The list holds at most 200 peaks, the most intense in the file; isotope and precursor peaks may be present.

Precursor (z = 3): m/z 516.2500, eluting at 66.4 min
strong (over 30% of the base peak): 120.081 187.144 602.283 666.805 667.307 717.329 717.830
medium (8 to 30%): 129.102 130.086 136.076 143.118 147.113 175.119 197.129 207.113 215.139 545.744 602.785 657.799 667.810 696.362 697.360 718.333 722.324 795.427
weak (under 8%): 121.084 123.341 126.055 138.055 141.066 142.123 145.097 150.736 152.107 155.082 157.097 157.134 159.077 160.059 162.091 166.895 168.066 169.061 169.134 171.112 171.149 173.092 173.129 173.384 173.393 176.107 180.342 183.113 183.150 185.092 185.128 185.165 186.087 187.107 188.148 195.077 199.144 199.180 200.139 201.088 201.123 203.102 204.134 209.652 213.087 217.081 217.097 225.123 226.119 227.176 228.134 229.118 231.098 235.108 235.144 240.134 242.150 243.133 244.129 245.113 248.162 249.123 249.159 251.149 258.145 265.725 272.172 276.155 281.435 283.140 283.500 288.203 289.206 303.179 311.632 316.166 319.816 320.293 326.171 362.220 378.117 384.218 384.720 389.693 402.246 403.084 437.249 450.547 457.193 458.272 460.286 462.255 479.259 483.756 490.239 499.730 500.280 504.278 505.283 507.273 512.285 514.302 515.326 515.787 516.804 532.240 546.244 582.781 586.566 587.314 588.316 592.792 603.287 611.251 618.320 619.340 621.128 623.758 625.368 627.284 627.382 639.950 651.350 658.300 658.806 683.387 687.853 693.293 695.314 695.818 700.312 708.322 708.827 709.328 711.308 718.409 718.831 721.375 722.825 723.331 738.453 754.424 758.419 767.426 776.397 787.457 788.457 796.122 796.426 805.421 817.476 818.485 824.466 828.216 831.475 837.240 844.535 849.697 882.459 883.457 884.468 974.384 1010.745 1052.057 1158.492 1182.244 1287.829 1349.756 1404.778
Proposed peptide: ITEIYEGTSEVQR with a sodium ion in place of a proton (+21.982 Da) (unlocalised)
Confidence in the match: very likely
Precursor neutral mass: 1545.728 Da
Explained peaks: 717.329: y12²⁺, 717.830: y12²⁺+i, 666.805: y11²⁺, 667.307: y11²⁺+i, 602.283: y10²⁺, 187.144: a2, 718.333: y12²⁺+2i, 136.076: imm Y, 215.139: b2, 602.785: y10²⁺+i, 175.119: y1, 545.744: y9²⁺, 667.810: y11²⁺+2i, 657.799: y11-H2O²⁺, 197.129: b2-H2O, 546.244: y9²⁺+i, 603.287: y10²⁺+2i, 326.171: b3-H2O, 231.098: internal TE, 402.246: y3, 217.081: internal SE, 658.300: y11-H2O²⁺+i, 213.087: internal TE-H2O, 708.322: y12-H2O²⁺, 718.831: y12²⁺+3i, 228.134: internal VQ, 618.320: y5, 203.102: internal TE-CO, 200.139: internal VQ-CO, 201.123: internal EV-CO, 243.133: internal EI, 188.148: a2+i, 303.179: y2, 658.806: y11-H2O²⁺+2i, 225.123: internal EI-H2O, 229.118: internal EV, 776.397: y7, 141.066: internal GT-H2O, 159.077: internal GT

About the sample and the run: Sample conditions: organism: human gut microbiota; material: fecal microbes (stool). Proteins were subjected to digestion with trypsin. Instrument and fragmentation method: Orbitrap Fusion, HCD.